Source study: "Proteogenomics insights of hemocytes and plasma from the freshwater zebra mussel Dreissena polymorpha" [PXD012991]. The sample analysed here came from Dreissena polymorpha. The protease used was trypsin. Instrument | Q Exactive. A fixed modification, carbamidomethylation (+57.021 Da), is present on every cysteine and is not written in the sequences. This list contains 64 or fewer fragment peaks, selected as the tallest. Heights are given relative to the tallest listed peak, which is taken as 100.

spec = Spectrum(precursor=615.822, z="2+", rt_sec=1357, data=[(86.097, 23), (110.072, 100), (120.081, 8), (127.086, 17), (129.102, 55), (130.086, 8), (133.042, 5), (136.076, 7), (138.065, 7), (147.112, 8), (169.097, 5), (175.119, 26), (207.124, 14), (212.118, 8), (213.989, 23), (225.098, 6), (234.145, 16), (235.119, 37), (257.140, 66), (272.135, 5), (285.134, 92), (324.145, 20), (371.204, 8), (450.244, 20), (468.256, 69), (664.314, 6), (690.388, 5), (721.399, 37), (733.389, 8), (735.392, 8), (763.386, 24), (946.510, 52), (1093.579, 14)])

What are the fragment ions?
147.11 is y1, 234.15 is y2, 371.20 is y3, 468.26 is y4, 721.40 is y7, 946.51 is y10, 1093.58 is y11, 285.13 is b2, 664.31 is b7, 763.39 is b8, 129.10 is y1-H2O, 130.09 is y1-NH3, 450.24 is y4-H2O, 324.15 is b3-H2O, 257.14 is a2, 735.39 is a8, 169.10 is int(PA), 207.12 is int(PH-CO), 225.10 is int(HS), 235.12 is int(PH), 110.07 is H immonium, 120.08 is F immonium

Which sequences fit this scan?
1. HFGPAPGVPHSK 99%

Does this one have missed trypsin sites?
None present.

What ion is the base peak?
At m/z 110.072 the ion is H immonium, which denotes the immonium ion of histidine.

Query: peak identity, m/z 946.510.
m/z 946.510 is assigned as y10, that is, the last 10 residues (GPAPGVPHSK), charge 1+.